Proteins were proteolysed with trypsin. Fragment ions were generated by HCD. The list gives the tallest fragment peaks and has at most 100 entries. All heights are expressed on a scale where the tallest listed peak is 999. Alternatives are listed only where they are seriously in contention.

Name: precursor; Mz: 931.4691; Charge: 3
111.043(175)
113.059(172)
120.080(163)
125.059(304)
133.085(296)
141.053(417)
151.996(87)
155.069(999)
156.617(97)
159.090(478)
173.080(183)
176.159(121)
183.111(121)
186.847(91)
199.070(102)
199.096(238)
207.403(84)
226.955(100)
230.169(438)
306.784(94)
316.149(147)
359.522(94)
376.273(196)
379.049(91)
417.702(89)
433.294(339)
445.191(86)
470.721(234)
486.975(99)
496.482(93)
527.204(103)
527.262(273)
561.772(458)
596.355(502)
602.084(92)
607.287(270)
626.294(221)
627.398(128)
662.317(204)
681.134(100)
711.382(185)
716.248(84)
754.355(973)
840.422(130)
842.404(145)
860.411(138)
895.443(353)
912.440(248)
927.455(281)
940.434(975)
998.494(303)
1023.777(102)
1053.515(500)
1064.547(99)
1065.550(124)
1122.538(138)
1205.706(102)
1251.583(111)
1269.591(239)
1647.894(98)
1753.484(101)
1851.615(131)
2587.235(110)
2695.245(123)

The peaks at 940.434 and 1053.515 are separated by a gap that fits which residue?
The difference is 113.081, which corresponds to leucine or isoleucine (L/I), residue mass 113.084.

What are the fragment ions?
940.434 -> b5; 754.355 -> b4; 596.355 -> y3; 1053.515 -> b6; 159.090 -> W immonium; 230.169 -> intact tag; 433.294 -> y2; 998.494 -> y7; 927.455 -> y6; 607.287 -> b3; 912.440 -> a5; 1269.591 -> b8; 376.273 -> y1; 711.382 -> y4; 120.080 -> F immonium; 316.149 -> int. SEV; 1122.538 -> b7-H2O; 840.422 -> y5; 1251.583 -> b8-H2O; 445.191 -> int. SEVE

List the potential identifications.
[TMT6plex]-DFDFWLSEVEALLASEDYGK[TMT6plex]
Confidence: 99%
Next best: none close

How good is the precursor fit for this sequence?
Theoretical m/z = 931.4739, thus error = -5.1 ppm.

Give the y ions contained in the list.
y1, y2, y3, y4, y5, y6 and y7.